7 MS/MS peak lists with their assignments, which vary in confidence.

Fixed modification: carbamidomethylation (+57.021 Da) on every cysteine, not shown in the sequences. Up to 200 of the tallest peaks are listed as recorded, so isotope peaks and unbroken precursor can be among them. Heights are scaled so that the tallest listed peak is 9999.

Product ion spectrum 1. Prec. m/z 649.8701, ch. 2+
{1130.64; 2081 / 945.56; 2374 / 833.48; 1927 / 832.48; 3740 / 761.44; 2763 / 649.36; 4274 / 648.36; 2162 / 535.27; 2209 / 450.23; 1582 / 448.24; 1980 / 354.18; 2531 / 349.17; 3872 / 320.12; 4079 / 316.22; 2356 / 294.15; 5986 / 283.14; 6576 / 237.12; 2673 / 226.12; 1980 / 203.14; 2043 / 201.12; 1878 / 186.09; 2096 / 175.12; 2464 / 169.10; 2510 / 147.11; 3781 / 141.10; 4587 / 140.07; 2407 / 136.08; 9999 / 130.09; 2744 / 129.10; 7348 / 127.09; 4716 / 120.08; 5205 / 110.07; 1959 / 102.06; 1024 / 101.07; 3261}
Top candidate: APGQLALLSVSDK (0.99)
Calculated mass: 1297.7242 Da; Cleavages seen: 9 of 12
Peak assignments: imm. Q (101.07) | y1-18 (129.10) | y1-17 (130.09) | a2 (141.10) | y1 (147.11) | b2 (169.10) | b3 (226.12) | internal PGQ (283.14) | y3 (349.17) | b4 (354.18) | y4 (448.24) | b5-17 (450.23) | y5 (535.27) | y7 (761.44) | y8 (832.48) | y8+i (833.48) | y9 (945.56) | y11 (1130.64)

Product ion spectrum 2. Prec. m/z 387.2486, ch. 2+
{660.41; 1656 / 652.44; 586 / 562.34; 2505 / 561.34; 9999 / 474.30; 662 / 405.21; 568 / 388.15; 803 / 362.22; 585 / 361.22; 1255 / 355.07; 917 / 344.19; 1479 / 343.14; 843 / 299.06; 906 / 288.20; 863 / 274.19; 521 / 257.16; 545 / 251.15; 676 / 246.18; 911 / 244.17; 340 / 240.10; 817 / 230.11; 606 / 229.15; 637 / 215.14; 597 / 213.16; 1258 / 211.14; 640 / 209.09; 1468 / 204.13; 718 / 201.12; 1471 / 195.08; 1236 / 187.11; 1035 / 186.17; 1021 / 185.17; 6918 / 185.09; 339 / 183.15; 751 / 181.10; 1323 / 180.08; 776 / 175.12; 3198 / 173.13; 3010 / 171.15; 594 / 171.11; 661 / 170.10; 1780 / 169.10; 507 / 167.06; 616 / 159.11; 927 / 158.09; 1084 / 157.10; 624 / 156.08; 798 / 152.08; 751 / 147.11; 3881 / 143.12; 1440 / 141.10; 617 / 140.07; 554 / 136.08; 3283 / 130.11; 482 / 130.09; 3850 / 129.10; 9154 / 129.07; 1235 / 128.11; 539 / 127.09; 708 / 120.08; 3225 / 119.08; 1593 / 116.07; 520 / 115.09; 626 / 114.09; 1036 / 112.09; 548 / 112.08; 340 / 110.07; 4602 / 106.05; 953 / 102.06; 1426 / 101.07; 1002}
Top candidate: LVSISVR (0.99)
Calculated mass: 772.4807 Da; Cleavages seen: 6 of 6
Peak assignments: imm. R-17 (112.09) | y1-17 (158.09) | y1 (175.12) | a2 (185.17) | a2+i (186.17) | b2 (213.16) | y2-17 (257.16) | y2 (274.19) | y3-17 (344.19) | y3 (361.22) | y3+i (362.22) | y4 (474.30) | y5 (561.34) | y5+i (562.34) | y6 (660.41)

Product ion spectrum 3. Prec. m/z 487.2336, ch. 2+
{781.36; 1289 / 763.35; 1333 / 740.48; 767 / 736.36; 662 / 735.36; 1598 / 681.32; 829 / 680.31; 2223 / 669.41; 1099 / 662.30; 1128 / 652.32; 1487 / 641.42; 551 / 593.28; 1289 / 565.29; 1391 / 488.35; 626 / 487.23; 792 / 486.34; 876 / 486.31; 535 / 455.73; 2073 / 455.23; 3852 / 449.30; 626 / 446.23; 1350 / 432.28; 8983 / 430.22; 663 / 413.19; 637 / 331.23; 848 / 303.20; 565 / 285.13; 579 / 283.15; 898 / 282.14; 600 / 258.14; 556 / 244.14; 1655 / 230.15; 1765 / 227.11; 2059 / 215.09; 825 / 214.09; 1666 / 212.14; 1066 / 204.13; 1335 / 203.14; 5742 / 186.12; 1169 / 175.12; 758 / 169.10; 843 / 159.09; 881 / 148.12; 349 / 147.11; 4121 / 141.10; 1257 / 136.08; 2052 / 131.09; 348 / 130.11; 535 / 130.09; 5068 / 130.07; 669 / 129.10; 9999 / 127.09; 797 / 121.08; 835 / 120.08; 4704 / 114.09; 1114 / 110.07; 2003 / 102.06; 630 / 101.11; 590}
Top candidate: SRWYSM(+15.99)K (0.99)
Calculated mass: 972.4487 Da; Cleavages seen: 5 of 6
Peak assignments: imm. K (101.11) | y1-18 (129.10) | y1-17 (130.09) | y1-18+i (130.11) | y1-17+i (131.09) | imm. Y (136.08) | y1 (147.11) | y1+i (148.12) | imm. W (159.09) | b2-17 (227.11) | y2-64 (230.15) | b2 (244.14) | b3-17 (413.19) | b3 (430.22) | precursor-64(2+) (455.23) | precursor-64(2+)+i (455.73) | precursor(2+) (487.23) | a4 (565.29) | b4 (593.28) | a5 (652.32) | b5-18 (662.30) | b5 (680.31) | b5+i (681.32) | b6-64 (763.35)

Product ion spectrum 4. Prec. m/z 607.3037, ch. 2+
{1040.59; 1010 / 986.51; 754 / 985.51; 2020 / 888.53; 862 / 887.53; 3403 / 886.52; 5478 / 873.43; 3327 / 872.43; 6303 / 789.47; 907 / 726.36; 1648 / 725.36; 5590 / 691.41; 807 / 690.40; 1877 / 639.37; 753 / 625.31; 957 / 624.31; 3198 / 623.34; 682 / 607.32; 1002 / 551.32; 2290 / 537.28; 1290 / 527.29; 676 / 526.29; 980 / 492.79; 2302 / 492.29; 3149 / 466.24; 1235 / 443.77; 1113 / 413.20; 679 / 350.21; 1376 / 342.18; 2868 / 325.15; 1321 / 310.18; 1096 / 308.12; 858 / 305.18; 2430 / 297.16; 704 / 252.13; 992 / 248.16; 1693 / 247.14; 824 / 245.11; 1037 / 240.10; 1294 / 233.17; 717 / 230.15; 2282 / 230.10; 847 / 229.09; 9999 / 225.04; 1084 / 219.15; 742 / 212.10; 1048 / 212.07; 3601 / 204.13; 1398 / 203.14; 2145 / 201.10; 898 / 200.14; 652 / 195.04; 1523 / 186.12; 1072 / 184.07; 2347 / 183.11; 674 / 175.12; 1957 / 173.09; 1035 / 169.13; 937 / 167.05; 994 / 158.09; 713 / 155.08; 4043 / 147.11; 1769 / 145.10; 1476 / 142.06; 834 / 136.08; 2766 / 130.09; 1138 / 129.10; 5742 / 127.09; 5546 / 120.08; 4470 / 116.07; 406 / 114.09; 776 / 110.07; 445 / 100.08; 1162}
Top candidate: NNLFTSAAGYR (0.99)
Calculated mass: 1212.5887 Da; Cleavages seen: 7 of 10
Peak assignments: imm. F (120.08) | imm. Y (136.08) | y1-17 (158.09) | y1 (175.12) | a2 (201.10) | b2-17 (212.07) | b2 (229.09) | b2+i (230.10) | b3-17 (325.15) | b3 (342.18) | y4 (466.24) | y5 (537.28) | y6 (624.31) | y6+i (625.31) | y7 (725.36) | y7+i (726.36) | y8 (872.43) | y8+i (873.43) | y9 (985.51) | y9+i (986.51)

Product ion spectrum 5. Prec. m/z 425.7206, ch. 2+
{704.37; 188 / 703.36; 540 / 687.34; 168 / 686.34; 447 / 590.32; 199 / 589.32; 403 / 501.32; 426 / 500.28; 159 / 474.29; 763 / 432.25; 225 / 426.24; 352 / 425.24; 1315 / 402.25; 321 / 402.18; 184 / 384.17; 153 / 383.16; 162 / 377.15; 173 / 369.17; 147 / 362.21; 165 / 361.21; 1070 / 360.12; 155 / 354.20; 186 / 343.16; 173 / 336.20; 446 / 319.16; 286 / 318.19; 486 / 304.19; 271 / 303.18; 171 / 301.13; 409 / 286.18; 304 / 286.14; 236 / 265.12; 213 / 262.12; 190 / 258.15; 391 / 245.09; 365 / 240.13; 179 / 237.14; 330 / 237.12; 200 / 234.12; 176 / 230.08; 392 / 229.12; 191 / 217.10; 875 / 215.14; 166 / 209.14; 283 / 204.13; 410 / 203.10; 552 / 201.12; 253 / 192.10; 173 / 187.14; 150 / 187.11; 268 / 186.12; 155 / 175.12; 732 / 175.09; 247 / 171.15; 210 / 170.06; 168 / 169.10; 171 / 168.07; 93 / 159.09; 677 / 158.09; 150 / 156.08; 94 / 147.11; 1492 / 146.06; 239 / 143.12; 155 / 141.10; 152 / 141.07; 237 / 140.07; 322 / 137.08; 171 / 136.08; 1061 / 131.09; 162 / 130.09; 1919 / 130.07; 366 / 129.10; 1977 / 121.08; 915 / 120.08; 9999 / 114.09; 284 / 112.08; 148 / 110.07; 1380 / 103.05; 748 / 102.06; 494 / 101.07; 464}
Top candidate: no confident match

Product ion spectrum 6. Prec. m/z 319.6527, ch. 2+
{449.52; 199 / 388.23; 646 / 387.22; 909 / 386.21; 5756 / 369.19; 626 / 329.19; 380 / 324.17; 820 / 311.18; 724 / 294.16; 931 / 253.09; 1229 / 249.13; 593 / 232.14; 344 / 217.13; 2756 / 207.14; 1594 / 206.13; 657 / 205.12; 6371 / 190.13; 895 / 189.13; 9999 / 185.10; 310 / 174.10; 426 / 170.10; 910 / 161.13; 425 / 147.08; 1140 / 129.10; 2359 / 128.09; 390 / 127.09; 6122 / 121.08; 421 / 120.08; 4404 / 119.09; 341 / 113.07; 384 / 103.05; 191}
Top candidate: unknown

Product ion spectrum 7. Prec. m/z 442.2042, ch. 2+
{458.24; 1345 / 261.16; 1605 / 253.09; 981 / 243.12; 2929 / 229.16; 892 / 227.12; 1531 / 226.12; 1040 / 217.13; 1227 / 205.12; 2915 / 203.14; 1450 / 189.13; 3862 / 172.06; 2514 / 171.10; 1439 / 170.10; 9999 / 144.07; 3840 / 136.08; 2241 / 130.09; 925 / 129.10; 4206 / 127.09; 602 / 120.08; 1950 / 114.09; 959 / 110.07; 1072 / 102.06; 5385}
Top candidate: not identified

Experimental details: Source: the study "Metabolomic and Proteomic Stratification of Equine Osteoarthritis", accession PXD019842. Sample from Equus caballus. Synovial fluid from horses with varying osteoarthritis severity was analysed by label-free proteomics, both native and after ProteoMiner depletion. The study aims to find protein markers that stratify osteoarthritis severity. Digestion of the proteins employed trypsin. Acquisition instrument: Q Exactive.